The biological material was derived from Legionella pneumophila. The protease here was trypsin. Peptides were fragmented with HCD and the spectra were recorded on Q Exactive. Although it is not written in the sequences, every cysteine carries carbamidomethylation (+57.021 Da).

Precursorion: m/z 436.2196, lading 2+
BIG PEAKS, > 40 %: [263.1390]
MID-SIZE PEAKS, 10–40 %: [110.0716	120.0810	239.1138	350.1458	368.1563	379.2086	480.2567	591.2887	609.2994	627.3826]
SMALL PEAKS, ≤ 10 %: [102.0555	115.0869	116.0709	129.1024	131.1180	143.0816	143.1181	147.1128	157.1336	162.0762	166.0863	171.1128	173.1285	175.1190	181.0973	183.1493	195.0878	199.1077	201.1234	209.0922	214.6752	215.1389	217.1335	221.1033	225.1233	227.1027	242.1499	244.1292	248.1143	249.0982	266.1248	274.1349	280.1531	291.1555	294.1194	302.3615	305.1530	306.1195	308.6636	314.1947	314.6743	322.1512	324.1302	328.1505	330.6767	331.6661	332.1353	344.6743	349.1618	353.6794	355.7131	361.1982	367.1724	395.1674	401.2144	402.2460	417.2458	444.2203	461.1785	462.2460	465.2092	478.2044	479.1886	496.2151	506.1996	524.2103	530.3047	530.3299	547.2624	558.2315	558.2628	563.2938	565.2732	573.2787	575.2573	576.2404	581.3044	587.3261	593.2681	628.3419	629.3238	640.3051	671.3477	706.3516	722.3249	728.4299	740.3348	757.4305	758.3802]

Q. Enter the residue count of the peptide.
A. A total of 7 residues.

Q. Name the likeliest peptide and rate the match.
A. IQHTEPF (90%)

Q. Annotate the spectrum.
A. 102.0555: imm. E, 110.0716: imm. H, 120.0810: imm. F, 166.0863: y1, 199.1077: int EP-CO, 209.0922: int EP-H2O, 221.1033: int HT-H2O, 225.1233: b2-NH3, 227.1027: int EP, 239.1138: int HT, 242.1499: b2, 263.1390: y2, 266.1248: int QH, 305.1530: b5++, 328.1505: int TEP, 344.6743: b6-H2O++, 349.1618: int QHT-H2O, 350.1458: int HTE-H2O, 353.6794: b6++, 361.1982: b3-H2O, 367.1724: int QHT, 368.1563: int HTE, 379.2086: b3, 462.2460: b4-H2O, 465.2092: int HTEP, 480.2567: b4, 496.2151: int QHTE, 581.3044: a5, 591.2887: b5-H2O, 609.2994: b5, 706.3516: b6, 740.3348: y6-H2O

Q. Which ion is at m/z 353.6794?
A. What appears at m/z 353.6794 is b6++, namely the first 6 residues (IQHTEP), charge 2+.

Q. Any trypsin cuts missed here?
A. None were missed.